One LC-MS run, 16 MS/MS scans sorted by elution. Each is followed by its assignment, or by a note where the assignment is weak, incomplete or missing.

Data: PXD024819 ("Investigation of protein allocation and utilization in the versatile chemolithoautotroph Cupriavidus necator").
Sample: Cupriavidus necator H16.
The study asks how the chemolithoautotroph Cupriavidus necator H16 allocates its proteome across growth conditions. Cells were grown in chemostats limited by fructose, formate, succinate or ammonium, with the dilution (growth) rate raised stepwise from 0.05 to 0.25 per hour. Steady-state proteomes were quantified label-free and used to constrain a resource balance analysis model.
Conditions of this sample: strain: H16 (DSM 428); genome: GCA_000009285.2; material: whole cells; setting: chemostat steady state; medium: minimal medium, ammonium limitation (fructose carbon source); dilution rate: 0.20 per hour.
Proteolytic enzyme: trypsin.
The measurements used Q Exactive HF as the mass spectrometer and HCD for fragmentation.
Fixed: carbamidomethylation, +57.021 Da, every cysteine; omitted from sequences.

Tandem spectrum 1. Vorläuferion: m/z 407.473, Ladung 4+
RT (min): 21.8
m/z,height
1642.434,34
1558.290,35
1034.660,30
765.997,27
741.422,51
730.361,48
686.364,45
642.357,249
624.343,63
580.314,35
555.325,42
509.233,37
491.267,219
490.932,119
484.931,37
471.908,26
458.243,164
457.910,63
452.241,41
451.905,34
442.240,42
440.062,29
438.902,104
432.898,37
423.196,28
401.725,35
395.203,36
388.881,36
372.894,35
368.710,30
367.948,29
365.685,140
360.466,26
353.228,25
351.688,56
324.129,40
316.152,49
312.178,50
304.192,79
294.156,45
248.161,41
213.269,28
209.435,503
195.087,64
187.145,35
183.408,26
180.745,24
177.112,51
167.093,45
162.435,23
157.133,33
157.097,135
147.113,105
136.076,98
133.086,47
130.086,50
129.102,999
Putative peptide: GVVGHEIGHVSLGHTK
How sure: confident
Labelled peaks: 129.102 a2; 130.086 y1-NH3; 147.113 y1; 157.097 b2; 167.093 int(GH-CO); 195.087 int(GH); 248.161 y2; 294.156 int(VGH); 324.129 int(GHE); 395.203 int(SLGH); 423.196 int(VGHE); 438.902 y12 3+; 442.240 y4; 457.910 y13 3+; 490.932 y14 3+; 555.325 y5; 580.314 y11-H2O 2+; 624.343 y6-H2O; 642.357 y6; 686.364 y13 2+; 741.422 y7

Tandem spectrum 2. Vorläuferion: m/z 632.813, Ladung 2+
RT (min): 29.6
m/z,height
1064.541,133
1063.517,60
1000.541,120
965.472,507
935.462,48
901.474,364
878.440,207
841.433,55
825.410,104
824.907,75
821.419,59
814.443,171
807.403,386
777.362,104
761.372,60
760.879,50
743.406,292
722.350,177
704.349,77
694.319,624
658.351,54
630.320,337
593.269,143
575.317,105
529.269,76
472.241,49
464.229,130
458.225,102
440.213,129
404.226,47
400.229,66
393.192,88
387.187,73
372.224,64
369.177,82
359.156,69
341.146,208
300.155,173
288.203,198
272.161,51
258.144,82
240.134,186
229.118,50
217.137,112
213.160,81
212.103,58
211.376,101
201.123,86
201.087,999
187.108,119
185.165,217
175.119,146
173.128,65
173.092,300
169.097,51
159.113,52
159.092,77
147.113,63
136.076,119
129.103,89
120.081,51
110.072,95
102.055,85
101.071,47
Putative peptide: AEVSAITEAAM(ox)R
How sure: confident
Labelled peaks: 102.055 imm E; 159.113 int(VS-CO); 169.097 int(VS-H2O); 173.092 a2; 175.119 y1; 187.108 int(VS); 201.087 b2; 201.123 int(EV-CO); 229.118 int(EV); 240.134 int(VSA-H2O); 258.144 int(VSA); 272.161 a3; 300.155 b3; 369.177 b4-H2O; 387.187 b4; 393.192 y3; 400.229 y4-CH4SO; 440.213 b5-H2O; 458.225 b5; 464.229 y4; 529.269 y5-CH4SO; 593.269 y5; 630.320 y6-CH4SO; 694.319 y6; 743.406 y7-CH4SO; 807.403 y7; 814.443 y8-CH4SO; 878.440 y8; 901.474 y9-CH4SO; 965.472 y9; 1000.541 y10-CH4SO; 1064.541 y10

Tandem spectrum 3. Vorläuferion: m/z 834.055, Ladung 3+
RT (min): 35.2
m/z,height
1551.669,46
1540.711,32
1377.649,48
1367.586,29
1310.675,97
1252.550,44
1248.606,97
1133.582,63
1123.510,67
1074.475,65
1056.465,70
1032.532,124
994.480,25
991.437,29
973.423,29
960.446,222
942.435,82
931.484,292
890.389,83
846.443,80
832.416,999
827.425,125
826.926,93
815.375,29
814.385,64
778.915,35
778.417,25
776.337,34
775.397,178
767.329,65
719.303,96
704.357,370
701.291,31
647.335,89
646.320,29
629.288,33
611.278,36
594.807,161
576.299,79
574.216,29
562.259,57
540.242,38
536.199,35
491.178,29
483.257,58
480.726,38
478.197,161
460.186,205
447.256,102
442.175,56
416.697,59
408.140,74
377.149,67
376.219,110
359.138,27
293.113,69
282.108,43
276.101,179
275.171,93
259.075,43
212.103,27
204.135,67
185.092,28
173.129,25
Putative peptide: M(ox)QTTPSGLQYEDTTVGAGAEATAGK
How sure: confident
Labelled peaks: 185.092 int(PS); 204.135 y2; 212.103 b2-CH4SO; 259.075 b2-NH3; 275.171 y3; 276.101 b2; 293.113 int(YE); 359.138 b3-H2O; 376.219 y4; 377.149 b3; 408.140 int(YED); 447.256 y5; 460.186 b4-H2O; 478.197 b4; 483.257 int(PSGLQ); 536.199 int(QYED); 576.299 y6; 646.320 int(PSGLQY); 647.335 y7; 701.291 b7-H2O; 704.357 y8; 719.303 b7; 775.397 y9; 832.416 y10; 931.484 y11; 942.435 b9-H2O; 960.446 b9; 1032.532 y12; 1123.510 b10; 1133.582 y13; 1248.606 y14; 1252.550 b11; 1367.586 b12; 1377.649 y15; 1540.711 y16; 1551.669 b14-H2O

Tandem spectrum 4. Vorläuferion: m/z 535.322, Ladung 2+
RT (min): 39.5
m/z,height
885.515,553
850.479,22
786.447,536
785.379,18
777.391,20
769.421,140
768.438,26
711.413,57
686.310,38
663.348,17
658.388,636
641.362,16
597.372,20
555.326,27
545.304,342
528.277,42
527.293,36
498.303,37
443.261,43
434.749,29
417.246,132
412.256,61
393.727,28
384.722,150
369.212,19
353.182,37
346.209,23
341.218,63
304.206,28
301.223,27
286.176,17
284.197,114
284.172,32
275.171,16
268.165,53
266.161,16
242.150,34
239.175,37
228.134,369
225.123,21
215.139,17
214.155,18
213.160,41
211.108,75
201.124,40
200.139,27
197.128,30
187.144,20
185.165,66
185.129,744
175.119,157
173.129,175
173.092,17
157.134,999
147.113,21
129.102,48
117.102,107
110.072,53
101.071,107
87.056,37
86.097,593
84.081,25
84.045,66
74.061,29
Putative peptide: AIVQIQLER
How sure: confident
Labelled peaks: 84.045 imm E-H2O; 86.097 imm L/I; 101.071 imm Q; 157.134 a2; 175.119 y1; 185.129 b2; 185.165 int(IV-CO); 200.139 int(VQ-CO); 213.160 int(IV); 214.155 int(QI-CO); 228.134 int(VQ); 242.150 int(QI); 284.197 b3; 341.218 int(IVQ); 384.722 y6-H2O 2+; 393.727 y6 2+; 412.256 b4; 417.246 y3; 434.749 y7-NH3 2+; 443.261 y7 2+; 527.293 y4-H2O; 528.277 y4-NH3; 545.304 y4; 641.362 y5-NH3; 658.388 y5; 768.438 y6-H2O; 769.421 y6-NH3; 786.447 y6; 885.515 y7

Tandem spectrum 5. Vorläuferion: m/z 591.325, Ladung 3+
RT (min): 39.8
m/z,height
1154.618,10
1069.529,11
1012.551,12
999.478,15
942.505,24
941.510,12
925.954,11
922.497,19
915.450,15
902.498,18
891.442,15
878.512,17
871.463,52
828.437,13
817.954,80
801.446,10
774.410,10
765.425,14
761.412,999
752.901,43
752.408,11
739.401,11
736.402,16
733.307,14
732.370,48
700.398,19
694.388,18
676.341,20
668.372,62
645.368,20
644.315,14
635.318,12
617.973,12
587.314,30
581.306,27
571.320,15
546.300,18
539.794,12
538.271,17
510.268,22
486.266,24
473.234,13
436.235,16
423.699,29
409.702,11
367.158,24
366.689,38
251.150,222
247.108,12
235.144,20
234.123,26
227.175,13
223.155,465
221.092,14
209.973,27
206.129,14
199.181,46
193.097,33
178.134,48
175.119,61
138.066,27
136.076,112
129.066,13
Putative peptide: HIPNRFELALAATYR
How sure: confident
Labelled peaks: 136.076 imm Y; 175.119 y1; 223.155 a2; 251.150 b2; 510.268 y4; 539.794 b9 2+; 581.306 y5; 644.315 int(PNRFE); 694.388 y6; 752.408 y13-H2O 2+; 752.901 y13-NH3 2+; 761.412 y13 2+; 817.954 y14 2+; 878.512 y8; 1154.618 y10
Looks chimeric with: LLQSGFTVHVVHVAPEVSGQVR, charge 4, m/z 590.58; its peaks: 227.175 b2; 546.300 y5; 645.368 y6; 774.410 y7; 871.463 y8; 942.505 y9

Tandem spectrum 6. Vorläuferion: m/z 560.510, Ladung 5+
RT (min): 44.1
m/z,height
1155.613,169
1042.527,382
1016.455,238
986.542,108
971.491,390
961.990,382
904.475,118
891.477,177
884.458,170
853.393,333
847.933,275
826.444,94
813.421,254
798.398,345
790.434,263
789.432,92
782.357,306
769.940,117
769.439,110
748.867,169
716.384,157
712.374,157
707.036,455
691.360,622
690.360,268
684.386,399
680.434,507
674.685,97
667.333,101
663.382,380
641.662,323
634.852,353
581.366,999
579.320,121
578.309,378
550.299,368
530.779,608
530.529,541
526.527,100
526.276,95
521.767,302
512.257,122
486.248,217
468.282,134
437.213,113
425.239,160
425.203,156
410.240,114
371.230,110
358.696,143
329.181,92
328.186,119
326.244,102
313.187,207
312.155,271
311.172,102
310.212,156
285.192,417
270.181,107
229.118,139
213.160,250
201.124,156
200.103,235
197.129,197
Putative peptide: KIEPLVPVDLVVDHSVQVDHFREK
How sure: confident
Labelled peaks: 310.212 int(PLV); 312.155 int(PVD); 328.186 int(VDL); 358.696 y5 2+; 371.230 b3; 425.239 int(PVDL); 468.282 b4; 579.320 y4; 581.366 b5; 641.662 y16 3+; 674.685 y17 3+; 680.434 b6; 707.036 y18 3+; 716.384 y5; 748.867 y12 2+; 769.439 b14-NH3 2+; 769.940 b14-NH3 2+ 13C; 798.398 y13 2+; 847.933 y14 2+; 904.475 y15 2+; 961.990 y16 2+
Looks chimeric with: EHGLIIYADEIYDK, charge 3, m/z 560.28; its peaks: 425.203 y3; 437.213 b4; 550.299 b5; 663.382 b6; 667.333 y5; 782.357 y6; 826.444 b7; 853.393 y7; 1016.455 y8

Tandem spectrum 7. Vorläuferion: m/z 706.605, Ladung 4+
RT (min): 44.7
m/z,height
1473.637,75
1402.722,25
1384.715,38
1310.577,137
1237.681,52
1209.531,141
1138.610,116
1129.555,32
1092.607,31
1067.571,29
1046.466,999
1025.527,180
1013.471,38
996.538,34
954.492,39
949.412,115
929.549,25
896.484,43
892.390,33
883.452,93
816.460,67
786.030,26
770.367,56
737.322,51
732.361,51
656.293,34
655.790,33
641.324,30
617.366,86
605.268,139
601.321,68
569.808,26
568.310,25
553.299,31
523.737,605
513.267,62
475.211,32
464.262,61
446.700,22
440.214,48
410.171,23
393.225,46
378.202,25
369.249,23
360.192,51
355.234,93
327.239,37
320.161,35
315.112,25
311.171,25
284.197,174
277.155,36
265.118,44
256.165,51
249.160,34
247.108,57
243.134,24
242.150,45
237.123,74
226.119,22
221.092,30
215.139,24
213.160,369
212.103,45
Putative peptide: IVAALSDKPNVEIYTYPGCMHAFAR
How sure: probable
Labelled peaks: 212.103 int(PN); 213.160 b2; 215.139 int(EI-CO); 237.123 int(YT-CO); 242.150 int(VAA); 243.134 int(EI); 247.108 int(YT-H2O); 249.160 int(IY-CO); 256.165 int(AAL); 265.118 int(YT); 277.155 int(IY); 284.197 b3; 311.171 int(PNV); 315.112 int(PGC); 327.239 a4; 355.234 b4; 360.192 int(IYT-H2O); 378.202 int(IYT); 393.225 y3; 440.214 int(PNVE); 446.700 y7 2+; 464.262 y4; 475.211 y8 2+; 523.737 y9 2+; 553.299 int(PNVEI); 601.321 y5; 605.268 y10 2+; 655.790 y11 2+; 656.293 y11 2+ 13C; 732.361 y6; 737.322 y12 2+; 786.030 y20 3+; 892.390 y7; 949.412 y8; 1013.471 y17 2+; 1046.466 y9; 1209.531 y10; 1237.681 b12; 1310.577 y11; 1473.637 y12

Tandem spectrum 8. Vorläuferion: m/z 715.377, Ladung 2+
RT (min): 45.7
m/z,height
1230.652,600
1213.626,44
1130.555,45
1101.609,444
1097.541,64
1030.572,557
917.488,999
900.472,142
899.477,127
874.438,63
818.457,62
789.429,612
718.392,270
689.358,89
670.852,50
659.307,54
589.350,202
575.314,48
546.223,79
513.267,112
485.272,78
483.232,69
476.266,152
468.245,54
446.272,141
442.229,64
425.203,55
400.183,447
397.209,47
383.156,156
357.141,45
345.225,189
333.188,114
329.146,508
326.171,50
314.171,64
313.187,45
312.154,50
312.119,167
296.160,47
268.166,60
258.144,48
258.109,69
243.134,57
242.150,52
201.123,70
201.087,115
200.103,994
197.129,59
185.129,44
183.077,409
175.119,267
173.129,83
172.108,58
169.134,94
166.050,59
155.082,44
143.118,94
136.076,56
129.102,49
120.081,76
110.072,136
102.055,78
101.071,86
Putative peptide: AQEAIQAELMGIR
How sure: confident
Labelled peaks: 101.071 imm Q; 102.055 imm E; 172.108 a2; 175.119 y1; 183.077 b2-NH3; 185.129 int(AI); 200.103 b2; 201.087 int(EA); 242.150 int(IQ); 243.134 int(EL); 258.109 int(QE); 296.160 int(EAI-H2O); 312.119 b3-NH3; 313.187 int(AIQ); 314.171 int(EAI); 329.146 b3; 345.225 y3; 383.156 b4-NH3; 400.183 b4; 442.229 int(QEAI); 476.266 y4; 485.272 a5; 513.267 b5; 589.350 y5; 670.852 y12-H2O 2+; 718.392 y6; 789.429 y7; 899.477 y8-H2O; 917.488 y8; 1030.572 y9; 1101.609 y10; 1213.626 y11-NH3; 1230.652 y11

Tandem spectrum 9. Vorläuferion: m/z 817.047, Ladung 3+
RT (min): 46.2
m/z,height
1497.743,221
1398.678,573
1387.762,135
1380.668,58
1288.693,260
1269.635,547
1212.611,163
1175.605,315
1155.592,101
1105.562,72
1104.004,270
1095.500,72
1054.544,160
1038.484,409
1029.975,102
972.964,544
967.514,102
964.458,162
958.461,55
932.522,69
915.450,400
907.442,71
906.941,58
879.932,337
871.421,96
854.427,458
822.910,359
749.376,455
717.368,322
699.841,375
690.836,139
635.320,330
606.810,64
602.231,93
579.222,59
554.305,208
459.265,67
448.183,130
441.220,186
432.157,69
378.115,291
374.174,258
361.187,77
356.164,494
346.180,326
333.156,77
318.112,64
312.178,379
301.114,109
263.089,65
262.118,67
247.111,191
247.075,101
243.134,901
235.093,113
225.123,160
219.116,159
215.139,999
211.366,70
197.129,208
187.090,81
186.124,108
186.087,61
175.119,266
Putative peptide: ELMMDANFVEGGTSIHYLEHR
How sure: confident
Labelled peaks: 175.119 y1; 186.087 int(AN); 215.139 a2; 225.123 b2-H2O; 235.093 int(MM-CO); 243.134 b2; 247.075 int(MD); 262.118 int(NF); 263.089 int(MM); 301.114 int(DAN); 312.178 y2; 318.112 int(MDA); 333.156 int(ANF); 346.180 a3; 356.164 b3-H2O; 361.187 int(NFV); 374.174 b3; 378.115 int(MMD); 432.157 int(MDAN); 441.220 y3; 448.183 int(DANF); 554.305 y4; 602.231 b5-H2O; 606.810 y10 2+; 635.320 y11 2+; 690.836 y12-H2O 2+; 699.841 y12 2+; 717.368 y5; 749.376 y13 2+; 822.910 y14 2+; 854.427 y6; 871.421 y15-NH3 2+; 879.932 y15 2+; 906.941 y16-NH3 2+; 907.442 y16-NH3 2+ 13C; 915.450 y16 2+; 964.458 y17-NH3 2+; 967.514 y7; 972.964 y17 2+; 1029.975 y18-NH3 2+; 1038.484 y18 2+; 1054.544 y8; 1095.500 y19-NH3 2+; 1104.004 y19 2+; 1155.592 y9; 1212.611 y10; 1269.635 y11; 1380.668 y12-H2O; 1398.678 y12; 1497.743 y13

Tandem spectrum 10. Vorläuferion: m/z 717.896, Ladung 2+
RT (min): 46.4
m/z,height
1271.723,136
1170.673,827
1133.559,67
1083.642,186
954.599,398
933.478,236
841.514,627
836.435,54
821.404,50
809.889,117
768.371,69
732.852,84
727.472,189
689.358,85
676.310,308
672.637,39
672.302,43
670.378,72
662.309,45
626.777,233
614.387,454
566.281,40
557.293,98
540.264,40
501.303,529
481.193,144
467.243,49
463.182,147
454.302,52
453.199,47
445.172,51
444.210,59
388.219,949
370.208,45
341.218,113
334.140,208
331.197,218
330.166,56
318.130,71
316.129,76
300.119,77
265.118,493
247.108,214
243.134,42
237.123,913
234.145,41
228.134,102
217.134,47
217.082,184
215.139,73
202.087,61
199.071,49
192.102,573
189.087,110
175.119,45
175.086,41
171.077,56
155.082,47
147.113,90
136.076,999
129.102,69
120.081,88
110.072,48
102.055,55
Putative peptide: YTSEINIIIGPSK
How sure: confident
Labelled peaks: 102.055 imm E; 129.102 y1-H2O; 136.076 imm Y; 147.113 y1; 155.082 int(GP); 171.077 int(TS-H2O); 189.087 int(TS); 199.071 int(SE-H2O); 215.139 int(EI-CO); 217.082 int(SE); 228.134 int(IN); 234.145 y2; 237.123 a2; 243.134 int(EI); 247.108 b2-H2O; 265.118 b2; 300.119 int(TSE-H2O); 318.130 int(TSE); 330.166 int(SEI); 331.197 y3; 334.140 b3-H2O; 341.218 int(INI); 370.208 y4-H2O; 388.219 y4; 444.210 int(SEIN); 453.199 a4; 454.302 int(INII); 463.182 b4-H2O; 481.193 b4; 501.303 y5; 614.387 y6; 727.472 y7; 821.404 b7; 841.514 y8; 954.599 y9; 1083.642 y10; 1170.673 y11; 1271.723 y12

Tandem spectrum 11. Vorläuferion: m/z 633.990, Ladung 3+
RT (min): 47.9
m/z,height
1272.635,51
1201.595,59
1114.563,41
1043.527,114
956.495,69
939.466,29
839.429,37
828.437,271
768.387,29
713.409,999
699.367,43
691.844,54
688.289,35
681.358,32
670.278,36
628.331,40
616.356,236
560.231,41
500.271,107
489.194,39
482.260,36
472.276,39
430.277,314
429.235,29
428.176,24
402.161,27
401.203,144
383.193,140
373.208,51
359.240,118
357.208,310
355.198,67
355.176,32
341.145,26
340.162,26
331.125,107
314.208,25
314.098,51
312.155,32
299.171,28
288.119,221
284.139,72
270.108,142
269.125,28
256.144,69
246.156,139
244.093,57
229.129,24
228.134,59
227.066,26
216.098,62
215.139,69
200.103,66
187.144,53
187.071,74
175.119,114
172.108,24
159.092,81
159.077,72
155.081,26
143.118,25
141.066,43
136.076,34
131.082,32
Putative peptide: ADTLVQASASQDPWAIAR
How sure: confident
Labelled peaks: 159.077 a2; 159.092 imm W; 172.108 int(QA-CO); 175.119 y1; 187.071 b2; 187.144 int(TL-CO); 200.103 int(QA); 215.139 int(TL); 216.098 int(SQ); 228.134 int(VQ); 229.129 y2-NH3; 244.093 int(QD); 246.156 y2; 256.144 int(PW-CO); 270.108 b3-H2O; 284.139 int(PW); 288.119 b3; 299.171 int(VQA); 314.208 int(TLV); 331.125 int(SQD); 341.145 int(QDP); 355.176 int(PWA); 357.208 y6 2+; 359.240 y3; 373.208 a4; 383.193 b4-H2O; 401.203 b4; 402.161 int(ASQD); 428.176 int(SQDP); 429.235 int(DTLV); 430.277 y4; 472.276 a5; 482.260 b5-H2O; 500.271 b5; 616.356 y5; 628.331 b6; 681.358 b7-H2O; 691.844 y13-H2O 2+; 699.367 b7; 713.409 y6; 768.387 b8-H2O; 828.437 y7; 839.429 b9-H2O; 939.466 y8-NH3; 956.495 y8; 1043.527 y9; 1114.563 y10; 1201.595 y11; 1272.635 y12

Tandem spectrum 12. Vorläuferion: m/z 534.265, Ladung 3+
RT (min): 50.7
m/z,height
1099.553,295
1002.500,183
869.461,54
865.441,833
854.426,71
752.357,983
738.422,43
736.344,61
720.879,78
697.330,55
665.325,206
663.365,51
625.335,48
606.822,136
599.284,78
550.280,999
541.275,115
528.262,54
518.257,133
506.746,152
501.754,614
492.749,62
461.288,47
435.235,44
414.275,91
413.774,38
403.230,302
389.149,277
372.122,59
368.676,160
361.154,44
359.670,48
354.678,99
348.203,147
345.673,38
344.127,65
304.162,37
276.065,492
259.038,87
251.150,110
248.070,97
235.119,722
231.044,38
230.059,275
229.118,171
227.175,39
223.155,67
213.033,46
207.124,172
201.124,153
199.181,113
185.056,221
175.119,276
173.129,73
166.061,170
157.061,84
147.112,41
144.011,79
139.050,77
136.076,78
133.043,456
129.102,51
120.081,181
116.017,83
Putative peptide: CDLLPHLSFDVER
How sure: confident
Labelled peaks: 120.081 imm F; 133.043 a1; 173.129 int(LS-CO); 175.119 y1; 199.181 int(LL-CO); 201.124 int(LS); 207.124 int(PH-CO); 223.155 int(HL-CO); 227.175 int(LL); 229.118 int(DL); 235.119 int(PH); 248.070 a2; 251.150 int(HL); 276.065 b2; 304.162 y2; 348.203 int(LPH); 359.670 b6-H2O 2+; 361.154 a3; 368.676 b6 2+; 389.149 b3; 403.230 y3; 435.235 int(PHLS); 461.288 int(LLPH); 492.749 y8-H2O 2+; 501.754 y8 2+; 518.257 y4; 528.262 p-H2O 3+; 541.275 y9-H2O 2+; 550.280 y9 2+; 599.284 b5; 606.822 y10 2+; 663.365 y11 2+; 665.325 y5; 697.330 int(PHLSFD); 720.879 y12 2+; 736.344 b6; 752.357 y6; 865.441 y7; 1002.500 y8; 1099.553 y9

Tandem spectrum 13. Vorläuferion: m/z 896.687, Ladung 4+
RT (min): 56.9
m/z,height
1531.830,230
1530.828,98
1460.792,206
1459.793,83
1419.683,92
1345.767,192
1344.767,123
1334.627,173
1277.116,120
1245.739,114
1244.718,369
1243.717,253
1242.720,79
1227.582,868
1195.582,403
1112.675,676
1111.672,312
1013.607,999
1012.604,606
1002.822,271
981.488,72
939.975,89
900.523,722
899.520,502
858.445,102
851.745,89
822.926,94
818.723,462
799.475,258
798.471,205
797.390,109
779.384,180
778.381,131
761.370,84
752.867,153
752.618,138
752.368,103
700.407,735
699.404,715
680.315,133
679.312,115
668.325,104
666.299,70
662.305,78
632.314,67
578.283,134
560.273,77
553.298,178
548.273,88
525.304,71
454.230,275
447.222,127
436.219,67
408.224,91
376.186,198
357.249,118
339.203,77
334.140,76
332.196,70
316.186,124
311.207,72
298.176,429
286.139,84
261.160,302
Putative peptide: TTLFDPAGLDVPAMM(ox)EYASHSGTIEGFRGEVLR
How sure: possible
Alternative assignments: TTLFDPAGLDVPAM(ox)MEYASHSGTIEGFRGEVLR, possible
Labelled peaks, taking the likeliest candidate: 286.139 int(GLD); 298.176 b3-H2O; 316.186 b3; 334.140 int(EGF); 339.203 int(PAGL); 376.186 int(LFD); 454.230 int(PAGLD); 553.298 int(PAGLDV); 560.273 b5-H2O; 578.283 b5; 818.723 y22 3+; 822.926 y15 2+; 851.745 y23 3+; 858.445 y16 2+; 939.975 y17 2+; 1002.822 y28 3+; 1195.582 y22-CH4SO 2+; 1227.582 y22 2+; 1277.116 y23 2+; 1334.627 y24 2+; 1419.683 y26 2+
Looks chimeric with: LFADTMVITVPASSPIK, charge 2, m/z 895.49; its peaks: 261.160 b2; 332.196 b3; 357.249 y3; 447.222 b4; 548.273 b5; 679.312 b6; 699.404 y7; 778.381 b7; 798.471 y8; 899.520 y9; 1012.604 y10; 1111.672 y11; 1242.720 y12

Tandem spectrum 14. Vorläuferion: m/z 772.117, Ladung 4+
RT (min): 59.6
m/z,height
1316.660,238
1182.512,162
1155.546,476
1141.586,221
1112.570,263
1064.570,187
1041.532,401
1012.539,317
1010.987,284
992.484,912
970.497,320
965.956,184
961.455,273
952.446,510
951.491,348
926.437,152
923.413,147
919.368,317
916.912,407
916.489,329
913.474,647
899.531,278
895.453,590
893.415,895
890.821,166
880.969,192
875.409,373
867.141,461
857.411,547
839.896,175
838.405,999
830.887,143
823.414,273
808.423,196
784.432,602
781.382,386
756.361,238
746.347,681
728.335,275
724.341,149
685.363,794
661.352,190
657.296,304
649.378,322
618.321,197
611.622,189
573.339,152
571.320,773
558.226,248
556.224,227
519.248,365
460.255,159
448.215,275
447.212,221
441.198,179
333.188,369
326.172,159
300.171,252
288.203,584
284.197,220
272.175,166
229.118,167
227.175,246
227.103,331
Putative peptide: HTSFSSVFVYPEVDDSFEVEVNPADLR
How sure: probable
Labelled peaks: 288.203 y2; 326.172 int(PEV); 441.198 int(PEVD); 447.212 b8 2+; 556.224 int(PEVDD); 571.320 y5; 685.363 y6; 728.335 b7-H2O; 746.347 b7; 784.432 y7; 875.409 b8-H2O; 893.415 b8; 913.474 y8; 965.956 y17 2+; 992.484 b9; 1012.539 y9; 1141.586 y10; 1155.546 b10

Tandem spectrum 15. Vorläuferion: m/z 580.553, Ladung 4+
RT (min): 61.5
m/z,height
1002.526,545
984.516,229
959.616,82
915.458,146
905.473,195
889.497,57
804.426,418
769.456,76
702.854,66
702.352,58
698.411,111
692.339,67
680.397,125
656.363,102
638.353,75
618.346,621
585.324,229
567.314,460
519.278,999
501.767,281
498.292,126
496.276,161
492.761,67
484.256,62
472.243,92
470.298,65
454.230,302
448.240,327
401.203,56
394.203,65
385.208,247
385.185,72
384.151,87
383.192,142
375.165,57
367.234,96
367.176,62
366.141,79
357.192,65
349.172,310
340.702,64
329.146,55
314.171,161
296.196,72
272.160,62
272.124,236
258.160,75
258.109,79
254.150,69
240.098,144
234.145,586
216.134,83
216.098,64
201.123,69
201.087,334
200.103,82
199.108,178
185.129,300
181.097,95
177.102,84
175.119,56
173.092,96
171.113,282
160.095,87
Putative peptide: IAEALSLAEQSGFPTWVAVDSK
How sure: confident
Labelled peaks: 171.113 int(VA); 173.092 int(AE-CO); 181.097 int(PT-H2O); 185.129 b2; 199.108 int(PT); 201.087 int(AE); 201.123 int(LS); 216.098 int(QS); 216.134 y2-H2O; 234.145 y2; 240.098 int(EQ-H2O); 254.150 int(ALS-H2O); 258.109 int(EQ); 272.124 int(AEA); 272.160 int(ALS); 314.171 b3; 329.146 int(AEQ); 349.172 y3; 357.192 int(WVA); 367.176 int(PTW-H2O); 385.185 int(PTW); 385.208 b4; 394.203 y7-NH3 2+; 401.203 int(EALS); 448.240 y4; 470.298 a5; 484.256 int(PTWV); 492.761 y9-H2O 2+; 498.292 b5; 501.767 y9 2+; 519.278 y5; 567.314 b6-H2O; 585.324 b6; 618.346 y6; 680.397 b7-H2O; 698.411 b7; 702.352 y13-H2O 2+; 702.854 y13-H2O 2+ 13C; 804.426 y7; 905.473 y8; 984.516 y9-H2O; 1002.526 y9

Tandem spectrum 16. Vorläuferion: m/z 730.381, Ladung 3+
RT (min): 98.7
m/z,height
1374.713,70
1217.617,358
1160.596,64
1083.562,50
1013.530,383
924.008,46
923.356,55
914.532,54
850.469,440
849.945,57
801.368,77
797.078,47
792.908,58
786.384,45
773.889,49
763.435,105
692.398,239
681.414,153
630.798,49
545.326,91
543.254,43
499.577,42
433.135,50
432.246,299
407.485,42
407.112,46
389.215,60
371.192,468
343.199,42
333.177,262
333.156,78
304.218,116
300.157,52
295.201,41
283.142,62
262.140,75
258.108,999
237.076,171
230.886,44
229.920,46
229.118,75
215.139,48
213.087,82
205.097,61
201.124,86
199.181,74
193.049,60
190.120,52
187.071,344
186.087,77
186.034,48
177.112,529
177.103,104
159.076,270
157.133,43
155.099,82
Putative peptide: DAALIGQFGVGFYSAFIVADK
How sure: confident
Labelled peaks: 159.076 a2; 177.103 int(FG-CO); 186.087 int(GQ); 187.071 b2; 205.097 int(FG); 258.108 b3; 262.140 y2; 333.156 int(GQF); 333.177 y3; 343.199 a4; 371.192 b4; 432.246 y4; 545.326 y5; 692.398 y6; 763.435 y7; 850.469 y8; 1013.530 y9; 1160.596 y10; 1217.617 y11